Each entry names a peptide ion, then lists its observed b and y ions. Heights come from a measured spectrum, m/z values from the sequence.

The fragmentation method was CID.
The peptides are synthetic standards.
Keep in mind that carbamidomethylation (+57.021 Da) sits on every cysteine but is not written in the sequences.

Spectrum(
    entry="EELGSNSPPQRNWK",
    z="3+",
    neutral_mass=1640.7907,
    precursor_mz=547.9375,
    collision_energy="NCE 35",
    mz=np.array([167.100, 224.121, 259.092, 302.172, 333.192, 366.201, 372.177, 414.727, 429.198, 447.235, 463.254, 506.770, 516.230, 563.791, 598.289, 607.307, 635.818, 655.310, 692.360, 717.305, 731.395, 748.350, 756.881, 814.358, 828.448, 911.411, 925.500, 1270.629]),
    intensity=np.array([0.01, 0.01, 0.03, 0.02, 0.01, 0.01, 0.02, 0.02, 0.01, 0.01, 0.29, 0.45, 0.04, 0.42, 0.04, 0.51, 1.00, 0.01, 0.53, 0.01, 0.01, 0.01, 0.01, 0.01, 0.01, 0.01, 0.01, 0.01]),
    label=["y2²⁺", "y3²⁺", "b2", "y4²⁺", "y2", "y5²⁺", "b3", "y6²⁺", "b4", "y3", "y7²⁺", "y8²⁺", "b5", "y9²⁺", "b11²⁺", "y10²⁺", "y11²⁺", "b12²⁺", "y12²⁺", "b7", "y5", "b13²⁺", "y13²⁺", "b8", "y6", "b9", "y7", "y11"]
)

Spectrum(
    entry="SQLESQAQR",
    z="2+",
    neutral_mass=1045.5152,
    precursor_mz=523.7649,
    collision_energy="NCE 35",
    mz=np.array([175.119, 216.098, 295.156, 303.178, 329.182, 359.678, 374.215, 416.220, 458.225, 480.249, 502.273, 545.257, 589.305, 673.315, 718.348, 744.352, 831.432, 872.411, 959.490]),
    intensity=np.array([0.13, 0.49, 0.02, 0.11, 0.27, 0.03, 0.24, 0.18, 0.38, 0.11, 0.38, 0.04, 0.63, 0.11, 0.59, 0.08, 1.00, 0.19, 0.01]),
    label=["y1", "b2", "y5²⁺", "y2", "b3", "y6²⁺", "y3", "y7²⁺", "b4", "y8²⁺", "y4", "b5", "y5", "b6", "y6", "b7", "y7", "b8", "y8"]
)

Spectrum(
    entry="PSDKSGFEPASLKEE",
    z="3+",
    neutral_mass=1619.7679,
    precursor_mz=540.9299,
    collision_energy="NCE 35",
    mz=np.array([185.092, 203.103, 258.127, 277.103, 286.637, 300.119, 303.161, 338.679, 360.172, 387.206, 405.198, 424.693, 428.214, 451.727, 473.219, 508.738, 515.246, 518.282, 525.261, 552.254, 572.267, 597.288, 605.314, 608.796, 661.335, 672.843, 676.351, 718.849, 719.336, 737.365, 762.365, 773.404, 848.378, 902.447, 945.431, 1016.468, 1049.515, 1103.500, 1106.536, 1193.568, 1216.584, 1321.663]),
    intensity=np.array([0.01, 0.01, 0.01, 0.03, 0.01, 0.02, 0.01, 0.01, 0.03, 1.00, 0.07, 0.25, 0.04, 0.01, 0.16, 0.16, 0.01, 0.08, 0.01, 0.03, 0.02, 0.01, 0.28, 0.07, 0.03, 0.12, 0.13, 0.08, 0.15, 0.12, 0.25, 0.48, 0.44, 0.01, 0.01, 0.01, 0.01, 0.01, 0.01, 0.01, 0.02, 0.01]),
    label=["b2", "y3²⁺", "b5²⁺", "y2", "b6²⁺", "b3", "y5²⁺", "y6²⁺", "b7²⁺", "y7²⁺", "y3", "b8²⁺", "b4", "y8²⁺", "b9²⁺", "b10²⁺", "b5", "y4", "y9²⁺", "b11²⁺", "b6", "y11²⁺", "y5", "b12²⁺", "y12²⁺", "b13²⁺", "y6", "y13²⁺", "b7", "b14²⁺", "y14²⁺", "y7", "b8", "y8", "b9", "b10", "y9", "b11", "y10", "y11", "b12", "y12"]
)

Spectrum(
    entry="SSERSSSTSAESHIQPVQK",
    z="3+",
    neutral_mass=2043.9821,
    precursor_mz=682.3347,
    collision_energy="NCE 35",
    mz=np.array([236.150, 274.127, 275.171, 300.179, 304.114, 356.721, 361.159, 411.683, 425.251, 455.199, 460.215, 468.767, 471.293, 533.288, 547.247, 555.239, 568.807, 599.351, 612.323, 634.279, 662.846, 667.284, 706.362, 712.435, 721.311, 723.826, 749.878, 793.394, 822.359, 836.382, 849.494, 909.391, 936.526, 979.482, 980.428, 1065.569, 1109.471, 1136.606, 1196.503, 1333.562, 1446.646]),
    intensity=np.array([0.01, 0.02, 0.07, 0.02, 0.03, 0.05, 0.03, 0.01, 0.26, 0.09, 0.21, 0.14, 1.00, 0.09, 0.05, 0.09, 0.17, 0.57, 0.05, 0.39, 0.25, 1.00, 0.09, 0.79, 0.14, 0.93, 0.02, 0.14, 0.14, 0.10, 0.35, 0.17, 0.20, 0.05, 0.20, 0.18, 0.38, 0.04, 0.27, 0.07, 0.11]),
    label=["y4²⁺", "b5²⁺", "y2", "y5²⁺", "b3", "y6²⁺", "b7²⁺", "b8²⁺", "y7²⁺", "b9²⁺", "b4", "y8²⁺", "y4", "y9²⁺", "b5", "b11²⁺", "y10²⁺", "y5", "y11²⁺", "b6", "y12²⁺", "b13²⁺", "y13²⁺", "y6", "b7", "b14²⁺", "y14²⁺", "y15²⁺", "b8", "b16²⁺", "y7", "b9", "y8", "y18²⁺", "b10", "y9", "b11", "y10", "b12", "b13", "b14"]
)

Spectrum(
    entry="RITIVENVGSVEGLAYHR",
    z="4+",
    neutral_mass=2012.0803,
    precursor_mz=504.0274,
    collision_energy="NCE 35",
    mz=np.array([159.085, 175.119, 186.124, 220.459, 238.124, 239.466, 270.192, 282.480, 292.200, 312.178, 315.503, 330.185, 344.514, 356.721, 358.696, 371.240, 396.544, 413.743, 423.217, 434.558, 463.277, 472.751, 475.241, 477.572, 484.324, 491.788, 510.595, 516.267, 535.304, 544.778, 548.290, 583.393, 594.312, 613.664, 649.359, 651.333, 659.362, 712.435, 715.855, 716.384, 734.412, 765.389, 769.930, 826.478, 845.426, 851.462, 872.455, 925.547, 944.495, 1069.600, 1088.548]),
    intensity=np.array([0.01, 0.01, 0.01, 0.01, 0.01, 0.01, 0.01, 0.01, 0.07, 0.01, 0.01, 0.01, 0.01, 0.05, 0.01, 0.02, 0.02, 0.06, 0.02, 0.05, 0.25, 0.05, 0.03, 0.06, 0.19, 0.03, 0.01, 0.03, 0.02, 1.00, 0.01, 0.08, 0.09, 0.01, 0.02, 0.18, 0.01, 0.04, 0.14, 0.14, 0.01, 0.01, 0.01, 0.08, 0.01, 0.01, 0.01, 0.01, 0.01, 0.01, 0.01]),
    label=["y3³⁺", "y1", "b3²⁺", "y5³⁺", "y3²⁺", "y6³⁺", "b2", "y7³⁺", "b5²⁺", "y2", "y8³⁺", "y5²⁺", "y9³⁺", "b6²⁺", "y6²⁺", "b3", "y11³⁺", "b7²⁺", "y7²⁺", "y12³⁺", "b8²⁺", "y8²⁺", "y3", "y13³⁺", "b4", "b9²⁺", "y14³⁺", "y9²⁺", "b10²⁺", "y10²⁺", "y15³⁺", "b5", "y11²⁺", "b17³⁺", "b12²⁺", "y12²⁺", "y5", "b6", "y13²⁺", "y6", "b14²⁺", "y14²⁺", "b15²⁺", "b7", "y7", "b16²⁺", "y16²⁺", "b8", "y8", "b10", "y10"]
)

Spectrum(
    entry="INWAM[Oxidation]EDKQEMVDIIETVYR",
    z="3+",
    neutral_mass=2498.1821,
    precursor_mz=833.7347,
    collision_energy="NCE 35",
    mz=np.array([334.174, 338.182, 390.716, 414.214, 437.251, 447.258, 485.251, 538.298, 554.306, 566.758, 631.280, 632.286, 667.341, 684.347, 696.800, 746.334, 748.377, 761.329, 780.425, 803.847, 812.424, 860.389, 869.938, 876.356, 893.509, 916.932, 934.459, 981.453, 1004.451, 1007.977, 1008.536, 1031.977, 1043.495, 1081.511, 1107.604, 1132.509, 1136.535, 1163.042, 1193.556, 1238.645, 1261.552, 1367.688, 1392.592, 1491.661, 1495.746, 1606.688]),
    intensity=np.array([0.01, 0.16, 0.01, 0.02, 0.12, 0.01, 0.02, 0.30, 0.05, 0.03, 0.12, 0.06, 0.50, 0.08, 0.26, 0.33, 0.11, 0.10, 0.73, 1.00, 0.17, 0.57, 0.03, 0.13, 0.18, 0.34, 0.03, 0.31, 0.04, 0.06, 0.44, 0.22, 0.04, 0.18, 0.17, 0.03, 0.18, 0.07, 0.05, 0.12, 0.03, 0.01, 0.04, 0.03, 0.01, 0.01]),
    label=["y5²⁺", "y2", "y6²⁺", "b3", "y3", "y7²⁺", "b4", "y4", "y9²⁺", "b9²⁺", "b10²⁺", "b5", "y5", "y11²⁺", "b11²⁺", "b12²⁺", "y12²⁺", "b6", "y6", "b13²⁺", "y13²⁺", "b14²⁺", "y14²⁺", "b7", "y7", "b15²⁺", "y15²⁺", "b16²⁺", "b8", "y16²⁺", "y8", "b17²⁺", "y17²⁺", "b18²⁺", "y9", "b9", "y18²⁺", "b19²⁺", "y19²⁺", "y10", "b10", "y11", "b11", "b12", "y12", "b13"]
)

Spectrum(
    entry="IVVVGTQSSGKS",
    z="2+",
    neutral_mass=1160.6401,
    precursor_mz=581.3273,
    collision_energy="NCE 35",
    mz=np.array([213.160, 234.145, 291.166, 297.148, 312.228, 347.672, 376.183, 378.198, 411.297, 425.717, 465.230, 468.318, 475.251, 524.785, 528.806, 569.366, 593.289, 694.337, 697.424, 751.358, 784.456, 850.427, 871.488, 928.510, 949.495, 1048.563, 1056.605]),
    intensity=np.array([0.46, 0.02, 0.07, 0.01, 0.58, 0.01, 0.01, 0.12, 0.34, 0.02, 0.18, 0.10, 0.29, 0.02, 0.38, 0.11, 0.05, 0.16, 0.13, 1.00, 0.10, 0.63, 0.10, 0.09, 0.82, 0.02, 0.01]),
    label=["b2", "y2", "y3", "y6²⁺", "b3", "y7²⁺", "y8²⁺", "y4", "b4", "y9²⁺", "y5", "b5", "y10²⁺", "y11²⁺", "b11²⁺", "b6", "y6", "y7", "b7", "y8", "b8", "y9", "b9", "b10", "y10", "y11", "b11"]
)

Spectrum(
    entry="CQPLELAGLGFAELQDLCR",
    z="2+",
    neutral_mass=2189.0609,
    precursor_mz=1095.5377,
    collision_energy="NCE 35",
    mz=np.array([335.150, 386.149, 448.234, 499.233, 563.261, 576.279, 628.276, 661.332, 689.843, 691.319, 725.361, 741.360, 804.403, 812.397, 846.425, 869.419, 902.967, 933.446, 951.493, 982.503, 1004.483, 1015.522, 1039.524, 1151.551, 1186.593, 1208.573, 1257.630, 1321.657, 1378.678, 1386.672, 1449.715, 1499.756, 1562.800, 1627.815, 1691.842, 1742.842, 1804.926, 1855.926, 1901.979]),
    intensity=np.array([0.03, 0.01, 0.07, 0.02, 0.16, 0.01, 0.05, 0.01, 0.01, 0.15, 0.01, 0.10, 0.21, 0.20, 0.01, 0.10, 0.01, 0.24, 0.60, 0.45, 0.32, 0.01, 0.15, 0.22, 0.12, 1.00, 0.08, 0.15, 0.58, 0.08, 0.32, 0.08, 0.20, 0.07, 0.06, 0.03, 0.01, 0.03, 0.14]),
    label=["y2", "b3", "y3", "b4", "y4", "y9²⁺", "b5", "y11²⁺", "y12²⁺", "y5", "y13²⁺", "b6", "y6", "b7", "y15²⁺", "b8", "y16²⁺", "y7", "y17²⁺", "b9", "y8", "y18²⁺", "b10", "y9", "b11", "y10", "b12", "y11", "y12", "b13", "y13", "b14", "y14", "b15", "y15", "b16", "y16", "b17", "y17"]
)

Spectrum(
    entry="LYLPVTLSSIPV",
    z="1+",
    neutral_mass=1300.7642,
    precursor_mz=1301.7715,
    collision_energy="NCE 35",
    mz=np.array([390.239, 415.255, 487.292, 502.287, 586.360, 615.371, 687.408, 716.419, 800.492, 815.487, 887.524, 912.540, 974.556, 1025.624, 1087.640, 1184.693, 1188.688]),
    intensity=np.array([0.01, 0.01, 0.01, 0.01, 0.01, 0.01, 0.02, 0.01, 0.06, 0.01, 0.04, 0.01, 0.23, 0.02, 1.00, 0.01, 0.01]),
    label=["b3", "y4", "b4", "y5", "b5", "y6", "b6", "y7", "b7", "y8", "b8", "y9", "b9", "y10", "b10", "b11", "y11"]
)

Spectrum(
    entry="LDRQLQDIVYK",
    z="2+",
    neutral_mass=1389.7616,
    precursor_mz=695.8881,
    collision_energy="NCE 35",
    mz=np.array([229.118, 310.176, 319.181, 377.714, 383.211, 385.219, 409.245, 435.227, 491.769, 503.782, 513.278, 522.329, 541.304, 581.833, 622.835, 626.362, 637.356, 639.346, 754.421, 765.414, 869.448, 878.498, 982.532, 1006.557, 1081.600, 1162.658, 1244.663, 1277.685]),
    intensity=np.array([0.01, 0.39, 0.01, 0.01, 0.01, 0.05, 0.13, 0.07, 0.07, 0.01, 0.02, 0.49, 0.03, 0.65, 0.02, 0.05, 0.07, 0.02, 0.13, 0.03, 0.87, 0.03, 0.36, 0.04, 1.00, 0.01, 0.29, 0.01]),
    label=["b2", "y2", "y5²⁺", "b6²⁺", "y6²⁺", "b3", "y3", "b7²⁺", "b8²⁺", "y8²⁺", "b4", "y4", "b9²⁺", "y9²⁺", "b10²⁺", "b5", "y5", "y10²⁺", "b6", "y6", "b7", "y7", "b8", "y8", "b9", "y9", "b10", "y10"]
)

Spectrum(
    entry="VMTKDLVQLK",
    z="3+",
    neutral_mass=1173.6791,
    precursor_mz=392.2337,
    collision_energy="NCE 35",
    mz=np.array([147.113, 194.631, 230.633, 231.116, 244.166, 260.197, 288.147, 300.708, 332.164, 344.689, 358.221, 388.255, 394.223, 422.269, 458.252, 460.259, 487.324, 538.313, 575.286, 600.408, 688.370, 715.435, 787.438, 843.530, 915.497, 944.578]),
    intensity=np.array([0.02, 0.01, 0.05, 0.18, 0.02, 0.02, 0.02, 0.02, 0.08, 0.04, 0.01, 0.01, 0.01, 0.05, 0.02, 0.01, 0.12, 1.00, 0.01, 0.04, 0.04, 0.08, 0.01, 0.01, 0.01, 0.01]),
    label=["y1", "y3²⁺", "b4²⁺", "b2", "y4²⁺", "y2", "b5²⁺", "y5²⁺", "b3", "b6²⁺", "y6²⁺", "y3", "b7²⁺", "y7²⁺", "b8²⁺", "b4", "y4", "y9²⁺", "b5", "y5", "b6", "y6", "b7", "y7", "b8", "y8"]
)

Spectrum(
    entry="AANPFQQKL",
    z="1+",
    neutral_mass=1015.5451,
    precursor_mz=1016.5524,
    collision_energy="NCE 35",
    mz=np.array([354.177, 388.255, 501.246, 516.314, 629.304, 663.382, 757.363, 760.435, 874.478, 885.458, 945.515]),
    intensity=np.array([0.01, 0.02, 0.31, 0.05, 0.77, 0.03, 0.56, 1.00, 0.28, 0.17, 0.01]),
    label=["b4", "y3", "b5", "y4", "b6", "y5", "b7", "y6", "y7", "b8", "y8"]
)

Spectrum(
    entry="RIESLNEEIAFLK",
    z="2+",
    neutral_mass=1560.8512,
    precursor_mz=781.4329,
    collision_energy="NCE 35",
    mz=np.array([260.197, 270.192, 357.201, 399.235, 407.265, 421.722, 425.239, 478.302, 482.261, 486.243, 486.267, 542.785, 578.304, 582.319, 591.386, 599.351, 646.840, 651.838, 703.382, 708.380, 713.394, 720.429, 842.437, 849.472, 963.515, 971.479, 1076.599, 1084.563, 1155.600, 1163.631, 1292.673, 1302.669, 1405.757, 1415.753]),
    intensity=np.array([0.13, 0.02, 0.01, 0.12, 0.22, 0.06, 0.02, 0.22, 0.01, 0.21, 0.21, 0.33, 0.30, 0.02, 0.15, 0.10, 0.05, 0.14, 0.06, 0.04, 0.12, 0.11, 0.17, 0.03, 0.04, 0.81, 0.02, 0.42, 1.00, 0.11, 0.02, 0.84, 0.03, 0.55]),
    label=["y2", "b2", "b6²⁺", "b3", "y3", "b7²⁺", "y7²⁺", "y4", "y8²⁺", "b8²⁺", "b4", "b9²⁺", "b10²⁺", "y10²⁺", "y5", "b5", "y11²⁺", "b11²⁺", "y12²⁺", "b12²⁺", "b6", "y6", "b7", "y7", "y8", "b8", "y9", "b9", "b10", "y10", "y11", "b11", "y12", "b12"]
)